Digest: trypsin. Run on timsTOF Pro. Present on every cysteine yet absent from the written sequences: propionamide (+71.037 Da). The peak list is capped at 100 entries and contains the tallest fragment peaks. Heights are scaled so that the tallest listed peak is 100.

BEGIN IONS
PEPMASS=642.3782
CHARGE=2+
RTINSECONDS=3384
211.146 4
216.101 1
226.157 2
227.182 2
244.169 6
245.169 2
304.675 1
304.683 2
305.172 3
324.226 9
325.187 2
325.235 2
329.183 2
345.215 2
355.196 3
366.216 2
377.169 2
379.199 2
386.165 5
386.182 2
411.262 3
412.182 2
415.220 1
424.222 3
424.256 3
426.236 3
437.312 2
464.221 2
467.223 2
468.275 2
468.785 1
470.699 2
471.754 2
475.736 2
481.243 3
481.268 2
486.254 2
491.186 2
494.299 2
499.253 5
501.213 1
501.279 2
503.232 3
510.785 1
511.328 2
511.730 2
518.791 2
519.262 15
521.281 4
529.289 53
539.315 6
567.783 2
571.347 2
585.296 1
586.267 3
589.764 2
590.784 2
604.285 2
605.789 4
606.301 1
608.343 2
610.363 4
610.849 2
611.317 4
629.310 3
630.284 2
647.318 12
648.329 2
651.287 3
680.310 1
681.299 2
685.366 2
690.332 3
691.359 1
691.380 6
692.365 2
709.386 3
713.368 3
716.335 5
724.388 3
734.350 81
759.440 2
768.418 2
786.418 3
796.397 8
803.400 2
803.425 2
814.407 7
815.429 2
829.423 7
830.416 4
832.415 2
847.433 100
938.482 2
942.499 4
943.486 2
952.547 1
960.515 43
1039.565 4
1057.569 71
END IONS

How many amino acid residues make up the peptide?
11 residues in total.

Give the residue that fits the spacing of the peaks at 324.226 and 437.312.
The step is 113.086; leucine or isoleucine (L/I) has residue mass 113.084 and matches it.

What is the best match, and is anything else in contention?
1. IIPLISQCTPK - near certain, 99%

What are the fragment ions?
211.15 → internal-IP
226.16 → y(2)-H2O
244.17 → y(2)
324.23 → b(3)
329.18 → internal-ISQ
345.22 → y(3)
411.26 → internal-PLIS
415.22 → y(7)-H2O(2+)
424.22 → y(7)(2+)
437.31 → b(4)
471.75 → y(8)-H2O(2+)
501.21 → internal-QCTP
519.26 → y(4)
529.29 → y(9)(2+)
539.32 → internal-PLISQ
629.31 → y(5)-H2O
630.28 → y(5)-NH3
647.32 → y(5)
713.37 → internal-PLISQC
716.34 → y(6)-H2O
734.35 → y(6)
829.42 → y(7)-H2O
830.42 → y(7)-NH3
847.43 → y(7)
942.50 → y(8)-H2O
943.49 → y(8)-NH3
960.52 → y(8)
1039.57 → y(9)-H2O
1057.57 → y(9)

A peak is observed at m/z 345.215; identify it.
At m/z 345.215 the ion is y(3), which denotes the last 3 residues (TPK), charge 1+.

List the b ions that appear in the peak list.
b3 and b4.

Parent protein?
Malate dehydrogenase, mitochondrial (MDH2, P40926), residues 205 to 215.

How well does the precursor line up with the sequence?
The calculated m/z equals 642.3732; accordingly, the error equals +7.7 ppm.